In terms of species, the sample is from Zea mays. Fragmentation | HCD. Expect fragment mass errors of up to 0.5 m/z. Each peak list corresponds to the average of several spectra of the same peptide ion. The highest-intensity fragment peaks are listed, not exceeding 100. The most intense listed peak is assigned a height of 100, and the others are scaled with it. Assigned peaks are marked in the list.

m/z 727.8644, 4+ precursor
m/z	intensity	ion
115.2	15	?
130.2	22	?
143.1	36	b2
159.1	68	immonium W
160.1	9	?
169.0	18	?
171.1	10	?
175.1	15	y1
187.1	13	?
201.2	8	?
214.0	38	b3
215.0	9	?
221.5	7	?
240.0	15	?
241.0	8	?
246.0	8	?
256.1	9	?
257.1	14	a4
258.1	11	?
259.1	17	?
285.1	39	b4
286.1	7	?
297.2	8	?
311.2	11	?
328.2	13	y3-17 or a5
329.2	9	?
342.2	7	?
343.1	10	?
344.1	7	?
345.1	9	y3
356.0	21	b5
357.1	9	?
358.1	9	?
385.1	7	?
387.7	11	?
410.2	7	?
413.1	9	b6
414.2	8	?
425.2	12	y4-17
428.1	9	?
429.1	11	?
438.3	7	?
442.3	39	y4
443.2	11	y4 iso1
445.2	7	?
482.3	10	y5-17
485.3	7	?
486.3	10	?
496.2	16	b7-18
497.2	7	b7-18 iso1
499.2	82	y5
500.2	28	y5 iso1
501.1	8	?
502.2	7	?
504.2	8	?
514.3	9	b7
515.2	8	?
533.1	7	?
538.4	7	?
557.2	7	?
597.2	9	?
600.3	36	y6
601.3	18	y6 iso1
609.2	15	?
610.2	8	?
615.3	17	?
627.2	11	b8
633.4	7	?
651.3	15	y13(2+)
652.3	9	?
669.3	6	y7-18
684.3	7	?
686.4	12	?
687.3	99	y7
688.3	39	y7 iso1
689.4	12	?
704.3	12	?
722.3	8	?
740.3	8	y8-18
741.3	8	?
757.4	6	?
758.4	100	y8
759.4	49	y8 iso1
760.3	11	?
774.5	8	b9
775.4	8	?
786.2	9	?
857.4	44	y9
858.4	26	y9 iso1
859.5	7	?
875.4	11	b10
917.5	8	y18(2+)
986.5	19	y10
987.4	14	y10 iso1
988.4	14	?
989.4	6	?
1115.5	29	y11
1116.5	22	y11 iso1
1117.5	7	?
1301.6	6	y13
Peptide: AAAAAGTIM[Oxidation]TLSSWATSSVEEVASTGPGIR (confidence 0.99)
Elemental formula: C123H202N34O45S; Calculated monoisotopic mass: 2907.4284 Da; Source protein: Glycolate oxidase 1 (GO1, A0A3L6E0R4); Residues the ladder does not order: L11-S12, S13-S17, S18-V19, G28-I29